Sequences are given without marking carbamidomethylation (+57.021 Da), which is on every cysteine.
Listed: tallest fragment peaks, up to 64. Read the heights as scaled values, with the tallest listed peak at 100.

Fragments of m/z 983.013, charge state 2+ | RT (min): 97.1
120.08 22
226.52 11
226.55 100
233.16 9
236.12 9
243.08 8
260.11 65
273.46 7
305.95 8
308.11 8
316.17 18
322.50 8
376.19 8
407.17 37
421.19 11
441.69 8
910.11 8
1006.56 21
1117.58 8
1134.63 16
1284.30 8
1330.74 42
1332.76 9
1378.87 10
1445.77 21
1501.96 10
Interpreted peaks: 1006.56 = y10+, 1134.63 = y11+ +Q, 1330.74 = y13+ +PV, 1445.77 = y14+ +D, 260.11 = b2+ +VC, 1117.58 = y11-NH3+, 308.11 = internal CF, 376.19 = internal FID, 421.19 = internal CFI, 120.08 = F immonium
Top hit: VCFIDPVQGTALAEFAVK, probability 90%
Molecular formula: C90H141N21O26S
Calculated monoisotopic mass: 1964.0077 Da
Protein: Amino acid/amide ABC transporter substrate-binding protein, HAAT family (Ferpe_1258, H9UCU5)
Taxon: Fervidobacterium pennivorans
Precursor neutral mass: 1964.011 Da
Order not shown by the fragments: V1-C2, F3-I4, P6-V7, G9-K18

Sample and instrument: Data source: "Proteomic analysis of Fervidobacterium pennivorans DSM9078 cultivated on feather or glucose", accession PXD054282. The sample material stems from Fervidobacterium pennivorans DSM 9078. Recorded for this sample: strain: DSM 9078; genome: CP003260. Proteins were cut into peptides with trypsin. Spectrometer: Orbitrap Exploris 480.